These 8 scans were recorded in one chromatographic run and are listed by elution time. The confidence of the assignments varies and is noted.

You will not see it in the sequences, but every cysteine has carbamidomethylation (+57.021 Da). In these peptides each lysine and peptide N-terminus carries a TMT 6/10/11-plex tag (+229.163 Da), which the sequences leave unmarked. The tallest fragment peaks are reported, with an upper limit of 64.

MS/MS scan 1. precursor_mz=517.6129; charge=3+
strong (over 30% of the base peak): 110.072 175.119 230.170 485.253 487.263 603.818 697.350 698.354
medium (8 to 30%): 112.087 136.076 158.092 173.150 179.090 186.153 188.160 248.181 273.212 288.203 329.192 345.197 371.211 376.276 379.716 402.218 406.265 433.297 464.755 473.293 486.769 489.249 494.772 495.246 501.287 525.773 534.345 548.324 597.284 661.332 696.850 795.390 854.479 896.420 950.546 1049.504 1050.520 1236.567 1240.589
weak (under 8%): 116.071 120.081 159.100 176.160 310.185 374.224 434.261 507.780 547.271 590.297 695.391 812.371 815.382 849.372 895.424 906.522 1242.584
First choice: DGVPGGPGETGK with a sodium ion in place of a proton (+21.982 Da); the site is not settled
ID confidence: high, 90%
Observed mass: 1549.817 Da
Peak labels: 230.170: whole tag | 345.197: b1 | 374.224: a2 | 376.276: y1 | 402.218: b2 | 433.297: y2 | 473.293: a3 | 501.287: b3 | 525.773: y9^2+ | 534.345: y3 | 603.818: y11^2+

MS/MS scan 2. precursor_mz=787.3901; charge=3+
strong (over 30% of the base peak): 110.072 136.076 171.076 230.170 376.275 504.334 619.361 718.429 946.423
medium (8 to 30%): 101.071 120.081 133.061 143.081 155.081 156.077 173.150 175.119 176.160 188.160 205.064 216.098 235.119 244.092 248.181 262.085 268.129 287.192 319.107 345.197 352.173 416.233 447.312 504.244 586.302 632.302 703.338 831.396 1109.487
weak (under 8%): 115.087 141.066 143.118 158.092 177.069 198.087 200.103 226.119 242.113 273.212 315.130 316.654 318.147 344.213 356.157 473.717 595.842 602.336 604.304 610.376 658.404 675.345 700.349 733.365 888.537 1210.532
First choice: GGCQAQDYTGGM[Oxidation]GIVN[Deamidated]GAK selected as M+1
ID confidence: high, 90%
Chemical formula: C92[13C]8H161N25[15N]2O34S2
Backbone bonds with an ion: 15 of 18
Observed mass: 2359.148 Da (M+1 peak)
Peak labels: 101.071: Q immonium | 136.076: Y immonium | 177.069: internal GM[Oxidation]-CO | 198.087: internal TGG-H2O | 200.103: internal QA | 205.064: internal GM[Oxidation] | 216.098: internal TGG | 230.170: whole tag | 244.092: internal QD | 262.085: internal GGM[Oxidation] | 287.192: b1 | 315.130: internal AQD | 318.147: internal M[Oxidation]GI | 319.107: internal GGM[Oxidation]G | 344.213: b2 | 376.275: y1 | 447.312: y2 | 504.244: b3 | 504.334: y3 | 602.336: y4-NH3 | 604.304: a4 | 619.361: y4 | 632.302: b4 | 675.345: a5 | 703.338: b5 | 718.429: y5 | 831.396: b6 | 888.537: y7 | 946.423: b7 | 1109.487: b8 | 1210.532: b9

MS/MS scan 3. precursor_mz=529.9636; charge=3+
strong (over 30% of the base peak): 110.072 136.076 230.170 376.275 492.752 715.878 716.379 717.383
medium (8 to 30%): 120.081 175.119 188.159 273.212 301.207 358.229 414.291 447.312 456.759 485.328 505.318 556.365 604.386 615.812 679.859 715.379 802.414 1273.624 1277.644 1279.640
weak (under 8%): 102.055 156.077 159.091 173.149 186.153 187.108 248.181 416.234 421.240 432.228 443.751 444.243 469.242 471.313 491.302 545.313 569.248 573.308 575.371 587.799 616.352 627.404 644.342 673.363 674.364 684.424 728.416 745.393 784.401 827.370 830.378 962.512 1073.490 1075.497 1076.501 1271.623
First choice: ALAAAGYDVEK with a sodium ion in place of a proton (+21.982 Da); the site is not settled
ID confidence: high, 90%
Observed mass: 1586.869 Da
Peak labels: 102.055: E immonium | 136.076: Y immonium | 230.170: whole tag | 273.212: a1 | 301.207: b1 | 376.275: y1 | 414.291: b2 | 485.328: b3 | 505.318: y2 | 556.365: b4 | 587.799: y9^2+ | 604.386: y3 | 627.404: b5 | 644.342: y10^2+ | 684.424: b6

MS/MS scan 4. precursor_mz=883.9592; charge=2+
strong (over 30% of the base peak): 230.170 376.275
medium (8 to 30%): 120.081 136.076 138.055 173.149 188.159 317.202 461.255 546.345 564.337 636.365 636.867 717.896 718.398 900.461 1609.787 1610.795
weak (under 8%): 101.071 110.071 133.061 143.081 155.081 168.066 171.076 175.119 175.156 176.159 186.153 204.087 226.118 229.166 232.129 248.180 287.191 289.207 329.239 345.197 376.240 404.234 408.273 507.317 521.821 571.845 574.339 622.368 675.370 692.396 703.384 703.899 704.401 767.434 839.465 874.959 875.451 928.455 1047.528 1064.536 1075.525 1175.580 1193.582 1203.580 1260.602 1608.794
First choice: SSGIEN[Ammonia-loss]GAFQGMK
ID confidence: moderate, 70%
Observed mass: 1765.904 Da
Peak labels: 101.071: Q immonium | 120.081: F immonium | 230.170: whole tag | 289.207: a1 | 317.202: b1 | 376.240: a2 | 376.275: y1 | 404.234: b2 | 461.255: b3 | 507.317: y2 | 546.345: a4 | 564.337: y3 | 574.339: b4 | 675.370: y4-NH3 | 692.396: y4 | 703.384: b5 | 839.465: y5 | 874.959: precursor-H2O^2+ | 875.451: precursor-NH3^2+ | 900.461: a8 | 928.455: b8 | 1047.528: a9 | 1064.536: y8 | 1075.525: b9 | 1175.580: y9-H2O | 1193.582: y9 | 1203.580: b10 | 1260.602: b11

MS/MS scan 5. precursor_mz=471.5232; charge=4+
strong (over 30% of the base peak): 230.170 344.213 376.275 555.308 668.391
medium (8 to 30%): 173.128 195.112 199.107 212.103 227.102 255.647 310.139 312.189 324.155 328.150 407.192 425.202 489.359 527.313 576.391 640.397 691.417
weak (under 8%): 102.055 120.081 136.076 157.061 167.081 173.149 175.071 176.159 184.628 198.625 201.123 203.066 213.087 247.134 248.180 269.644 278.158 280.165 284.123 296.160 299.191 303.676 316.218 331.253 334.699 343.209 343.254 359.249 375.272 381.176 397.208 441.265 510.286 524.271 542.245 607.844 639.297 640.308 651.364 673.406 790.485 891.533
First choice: NPNLPPETVDSLK selected as M+1
ID confidence: very high, 99%
Chemical formula: C78[13C]8H142N18[15N]2O26
Backbone bonds with an ion: 10 of 12
Observed mass: 1882.064 Da (M+1 peak)
Peak labels: 102.055: E immonium | 173.128: internal TV-CO | 175.071: internal DS-CO | 195.112: internal PP | 199.107: internal PE-CO | 201.123: internal TV | 203.066: internal DS | 212.103: internal PN | 227.102: internal PE | 230.170: whole tag | 310.139: internal PET-H2O | 316.218: a1 | 324.155: internal PPE | 328.150: internal PET | 344.213: b1 | 359.249: y1-NH3 | 376.275: y1 | 425.202: internal PPET | 441.265: b2 | 489.359: y2 | 524.271: internal PPETV | 527.313: a3 | 542.245: internal PETVD | 555.308: b3 | 576.391: y3 | 607.844: y9^2+ | 639.297: internal PPETVD | 640.397: a4 | 651.364: b4-NH3 | 668.391: b4 | 673.406: y4-H2O | 691.417: y4 | 790.485: y5 | 891.533: y6

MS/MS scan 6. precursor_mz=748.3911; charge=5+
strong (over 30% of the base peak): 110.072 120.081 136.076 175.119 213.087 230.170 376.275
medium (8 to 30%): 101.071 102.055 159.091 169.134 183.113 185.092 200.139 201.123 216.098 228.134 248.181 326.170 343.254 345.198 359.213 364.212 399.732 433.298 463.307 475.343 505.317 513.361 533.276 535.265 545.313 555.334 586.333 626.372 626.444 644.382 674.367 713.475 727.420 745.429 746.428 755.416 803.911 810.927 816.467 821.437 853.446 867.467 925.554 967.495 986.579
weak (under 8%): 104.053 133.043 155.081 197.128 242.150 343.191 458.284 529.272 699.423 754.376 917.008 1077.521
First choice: EPVAEPDIM[Oxidation]ATNGVVHVITNVLQPPAN[Deamidated]RPQER
ID confidence: moderate, 75%
Other candidates: EPVAEPDIMATNGVVH[Oxidation]VITNVLQPPAN[Deamidated]RPQER (very low, 10%)
Observed mass: 3736.919 Da
Peak labels, assuming the first: 101.071: Q immonium | 102.055: E immonium | 104.053: M immonium | 110.072: H immonium | 175.119: y1 | 230.170: whole tag | 326.170: internal PDI | 343.191: y5^2+ | 359.213: b1 | 529.272: y4 | 533.276: y9^2+ | 555.334: b3 | 626.372: b4 | 727.420: a5 | 755.416: b5 | 810.927: y14^2+ | 867.467: y15^2+ | 917.008: y16^2+ | 967.495: b7

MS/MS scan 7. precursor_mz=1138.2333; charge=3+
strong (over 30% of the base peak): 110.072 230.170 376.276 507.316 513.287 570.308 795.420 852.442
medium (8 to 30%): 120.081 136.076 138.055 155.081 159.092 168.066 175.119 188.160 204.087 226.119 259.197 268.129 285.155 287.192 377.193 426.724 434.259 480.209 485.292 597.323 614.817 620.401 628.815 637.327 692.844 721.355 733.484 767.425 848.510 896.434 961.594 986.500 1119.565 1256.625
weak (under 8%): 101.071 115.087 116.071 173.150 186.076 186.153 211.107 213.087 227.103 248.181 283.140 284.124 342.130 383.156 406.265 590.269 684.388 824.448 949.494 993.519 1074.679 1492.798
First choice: GPEGPQGPP[Oxidation]GHQGPP[Oxidation]GPDECEILDIIMK
ID confidence: moderate, 65%
Observed mass: 3411.678 Da
Peak labels: 101.071: Q immonium | 110.072: H immonium | 155.081: internal GP | 211.107: internal PP[Oxidation] | 213.087: internal PD | 226.119: internal PQ | 227.103: internal PE | 230.170: whole tag | 259.197: a1 | 268.129: internal GPP[Oxidation] | 283.140: internal GPQ | 284.124: internal PEG | 287.192: b1 | 342.130: internal PDE | 376.276: y1 | 383.156: internal P[Oxidation]GPD | 480.209: internal PP[Oxidation]GPD | 485.292: a3 | 507.316: y2 | 513.287: b3 | 570.308: b4 | 590.269: internal PP[Oxidation]GHQG | 620.401: y3 | 628.815: b11^2+ | 692.844: b12^2+ | 721.355: b13^2+ | 733.484: y4 | 767.425: a6 | 795.420: b6 | 824.448: a7 | 848.510: y5 | 852.442: b7 | 949.494: b8 | 961.594: y6 | 986.500: y15^2+ | 1074.679: y7 | 1119.565: b10 | 1256.625: b11 | 1492.798: y10

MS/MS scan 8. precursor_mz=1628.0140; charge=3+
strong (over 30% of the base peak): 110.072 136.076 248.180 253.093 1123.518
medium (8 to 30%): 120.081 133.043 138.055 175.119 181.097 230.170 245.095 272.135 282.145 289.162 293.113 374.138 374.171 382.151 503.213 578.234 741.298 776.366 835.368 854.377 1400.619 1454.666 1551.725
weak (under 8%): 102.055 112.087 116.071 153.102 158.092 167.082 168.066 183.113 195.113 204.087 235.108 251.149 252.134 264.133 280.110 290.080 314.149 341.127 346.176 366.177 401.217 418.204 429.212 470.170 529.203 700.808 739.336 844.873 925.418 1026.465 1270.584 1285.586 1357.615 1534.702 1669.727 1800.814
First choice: Q[Deamidated]VYEVHDSDDWTIHDFECPMECFCPPSFPTALYCENR
ID confidence: low, 50%
Other candidates: QVYEVHDSDDWTIHDFECPMECFCPPSFPTALYCENR selected as M+1 (low, 40%)
Observed mass: 4881.020 Da
Peak labels, assuming the first: 102.055: E immonium | 110.072: H immonium | 112.087: R-NH3 immonium | 120.081: F immonium | 133.043: C(cam) immonium | 136.076: Y immonium | 158.092: y1-NH3 | 175.119: y1 | 195.113: internal PP | 230.170: whole tag | 235.108: internal SF | 251.149: internal IH | 253.093: internal HD | 264.133: internal PPS-H2O | 272.135: y2-NH3 | 282.145: internal PPS | 289.162: y2 | 290.080: internal EC | 293.113: internal YE | 346.176: internal FPT | 366.177: internal EVH | 401.217: internal WTI | 418.204: y3 | 429.212: internal PPSF | 529.203: internal HDFE | 578.234: y4 | 700.808: b10-H2O^2+ | 741.298: y5 | 776.366: y13^2+ | 844.873: b12-NH3^2+ | 854.377: y6 | 925.418: y7 | 1026.465: y8 | 1123.518: y9 | 1270.584: y10 | 1285.586: b9-H2O | 1357.615: y11 | 1400.619: b10-H2O | 1454.666: y12 | 1534.702: y13-NH3 | 1551.725: y13 | 1800.814: b13-H2O

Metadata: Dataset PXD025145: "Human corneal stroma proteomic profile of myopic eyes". The biological material was derived from Homo sapiens. The sample: run type: fraction series; material: corneal stroma tissue (surgical lenticule); clinical group: myopia; tmt channels: low myopia (3 pools) and high myopia (3 pools); fraction: fraction 5. Protease used: trypsin. Instrument: Q Exactive, HCD.